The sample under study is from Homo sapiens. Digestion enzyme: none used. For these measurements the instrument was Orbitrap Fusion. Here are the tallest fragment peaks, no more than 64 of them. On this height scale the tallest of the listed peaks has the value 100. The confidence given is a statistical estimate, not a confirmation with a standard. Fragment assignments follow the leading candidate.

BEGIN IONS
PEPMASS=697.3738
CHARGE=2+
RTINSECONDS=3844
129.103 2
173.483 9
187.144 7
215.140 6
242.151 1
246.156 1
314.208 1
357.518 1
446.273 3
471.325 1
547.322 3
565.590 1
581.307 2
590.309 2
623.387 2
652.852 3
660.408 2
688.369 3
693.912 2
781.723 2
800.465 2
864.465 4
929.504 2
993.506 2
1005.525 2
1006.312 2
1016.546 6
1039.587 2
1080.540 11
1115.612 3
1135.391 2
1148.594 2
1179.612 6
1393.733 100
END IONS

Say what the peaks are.
m/z 246.16: y2
m/z 446.27: y4
m/z 547.32: y5
m/z 660.41: y6
m/z 864.47: y8
m/z 993.51: y9
m/z 1080.54: y10
m/z 1179.61: y11
m/z 590.31: y11²⁺
m/z 215.14: b2
m/z 314.21: b3
m/z 1148.59: b11
m/z 652.85: b12²⁺
m/z 800.47: y8-CH4SO
m/z 929.50: y9-CH4SO
m/z 1016.55: y10-CH4SO
m/z 1115.61: y11-CH4SO
m/z 581.31: y11-H2O²⁺
m/z 187.14: a2
m/z 688.37: precursor-H2O²⁺
m/z 1393.73: precursor

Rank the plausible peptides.
TLVSEGM[Oxidation]LTSLRA 99%

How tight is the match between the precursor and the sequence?
Compared with the calculated m/z (697.3714), the error amounts to +3.4 ppm.

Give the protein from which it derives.
HMG box transcription factor BBX (BBX, Q8WY36), residues 622 to 634.

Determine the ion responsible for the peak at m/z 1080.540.
Identity of m/z 1080.540: y10 - the last 10 residues (SEGMLTSLRA), charge 1+.

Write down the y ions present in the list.
y2, y4, y5, y6, y8, y9, y10 and y11.